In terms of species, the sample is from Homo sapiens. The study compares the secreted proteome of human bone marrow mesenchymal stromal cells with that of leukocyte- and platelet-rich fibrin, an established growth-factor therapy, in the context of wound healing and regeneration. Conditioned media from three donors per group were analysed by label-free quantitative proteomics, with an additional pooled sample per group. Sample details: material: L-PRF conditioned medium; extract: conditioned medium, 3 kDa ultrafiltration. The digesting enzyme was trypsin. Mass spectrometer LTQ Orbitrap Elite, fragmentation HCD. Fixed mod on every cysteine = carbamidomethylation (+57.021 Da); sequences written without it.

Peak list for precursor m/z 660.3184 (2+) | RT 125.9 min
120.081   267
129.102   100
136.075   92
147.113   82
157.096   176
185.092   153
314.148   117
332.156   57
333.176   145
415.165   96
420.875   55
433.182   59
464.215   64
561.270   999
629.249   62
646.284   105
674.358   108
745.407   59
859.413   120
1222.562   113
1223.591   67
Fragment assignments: 120.08 [immonium F], 129.10 [y1-H2O], 147.11 [y1], 157.10 [a2], 185.09 [b2], 314.15 [b3-H2O], 332.16 [b3], 333.18 [y3], 415.17 [int PMGE], 464.22 [y4], 561.27 [y5], 629.25 [b6-NH3], 646.28 [b6], 674.36 [y6], 1222.56 [y11]
Leading candidate: PSFENAIPMGEK
Confidence in the match: confident, 99%
Chemical formula: C58H90N14O19S
Calculated monoisotopic mass: 1318.6227 Da
Precursor error: -0.4 ppm
Bonds covered: 8 of 11
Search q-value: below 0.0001
Protein: Complement factor H (CFH, P08603)
Protein positions: 993-1004
Protein's organism: Homo sapiens
Specificity: one end was not made by the enzyme
Order taken from the database: E4-A6, G10-E11